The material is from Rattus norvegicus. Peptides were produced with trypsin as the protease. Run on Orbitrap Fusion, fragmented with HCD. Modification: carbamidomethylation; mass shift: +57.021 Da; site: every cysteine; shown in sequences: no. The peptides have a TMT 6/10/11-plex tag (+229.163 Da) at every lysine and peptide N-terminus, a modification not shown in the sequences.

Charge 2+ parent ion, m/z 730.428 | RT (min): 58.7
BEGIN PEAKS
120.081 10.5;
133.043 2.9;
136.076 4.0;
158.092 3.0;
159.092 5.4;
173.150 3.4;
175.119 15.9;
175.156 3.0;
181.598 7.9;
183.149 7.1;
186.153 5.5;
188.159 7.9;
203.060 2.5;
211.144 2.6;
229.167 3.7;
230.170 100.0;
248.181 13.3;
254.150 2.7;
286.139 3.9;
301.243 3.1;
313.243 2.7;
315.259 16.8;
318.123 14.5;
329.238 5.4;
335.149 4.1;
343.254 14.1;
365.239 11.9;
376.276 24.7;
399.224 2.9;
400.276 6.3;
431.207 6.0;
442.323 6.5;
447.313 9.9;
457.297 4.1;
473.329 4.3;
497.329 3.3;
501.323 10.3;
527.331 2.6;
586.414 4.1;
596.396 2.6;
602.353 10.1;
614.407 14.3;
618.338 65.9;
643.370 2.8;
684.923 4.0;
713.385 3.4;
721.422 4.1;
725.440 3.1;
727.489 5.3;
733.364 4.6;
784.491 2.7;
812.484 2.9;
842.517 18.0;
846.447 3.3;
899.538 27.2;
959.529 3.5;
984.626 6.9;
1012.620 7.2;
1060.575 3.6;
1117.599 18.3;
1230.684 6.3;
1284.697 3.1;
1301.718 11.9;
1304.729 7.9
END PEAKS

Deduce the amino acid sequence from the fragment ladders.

With a charge of 2+, the precursor at m/z 730.428 amounts to 1458.841 Da as a neutral molecule.

y ladder, starting at 19.018 for water plus a proton, read from the C-terminus:
y1 175.119: +156.101 = R
y2 335.149: +160.030 = C(+57.02)
y 618.338: +283.189 = unidentified residues
y 733.364: +115.026 = D
y 846.447: +113.083 = L/I
y 959.529: +113.082 = L/I
y 1060.575: +101.046 = T
y 1117.599: +57.024 = G
How far from the last y ion to MH+? 342.25 = L/I with the terminal +229.16

b-ion ladder, read starting at the N-terminus, from a single proton (1.007):
b1 343.254: +342.247 = L/I with the terminal +229.16
b2 400.276: +57.022 = G
b3 501.323: +101.047 = T
b4 614.407: +113.084 = L/I
b5 727.489: +113.082 = L/I
b6 842.517: +115.028 = D
b7 899.538: +57.021 = G
b8 1012.620: +113.082 = L/I
Subtract the last b ion from the whole peptide (MH+, less water): 429.22 = unidentified residues

Given the precursor mass, the b ion at 1012.620 and the y ion at 335.149 break bonds that are 113.09 apart: L/I

So the match is IGTLLDGIICR, and its mass works out to 1458.843 Da. Caveat: nothing in these steps tells L from I.

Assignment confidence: 0.99
Peak identities: imm C(cam) 133.043, y1-NH3 158.092, y1 175.119, whole tag 230.170, internal LDG 286.139, a1 315.259, y2-NH3 318.123, y2 335.149, b1 343.254, internal LLDG 399.224, b2 400.276, y3-NH3 431.207, a3 473.329, b3 501.323, a4 586.414, b4-H2O 596.396, b4 614.407, y5 618.338, p-H2O(2+) 721.422, b5 727.489, y6 733.364, b6 842.517, y7 846.447, b7 899.538, y8 959.529, a8 984.626, b8 1012.620, y9 1060.575, y10 1117.599